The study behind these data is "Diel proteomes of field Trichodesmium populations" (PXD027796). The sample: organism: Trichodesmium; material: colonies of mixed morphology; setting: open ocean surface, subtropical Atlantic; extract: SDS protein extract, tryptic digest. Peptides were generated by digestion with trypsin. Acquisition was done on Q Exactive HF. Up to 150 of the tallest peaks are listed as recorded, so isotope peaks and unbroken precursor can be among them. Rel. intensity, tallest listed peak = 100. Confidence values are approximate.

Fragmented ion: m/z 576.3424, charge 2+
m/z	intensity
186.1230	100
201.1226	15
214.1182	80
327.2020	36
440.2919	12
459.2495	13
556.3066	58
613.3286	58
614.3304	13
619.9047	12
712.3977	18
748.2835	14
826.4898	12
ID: [Carbamidomethyl]-GVLLVGPPGTGK
Reliability: 70%
Ions assigned: 186.1230 (a2+), 214.1182 (b2+), 327.2020 (b3+), 556.3066 (y6+), 613.3286 (y7+), 614.3304 (y7+ 13C), 712.3977 (y8+)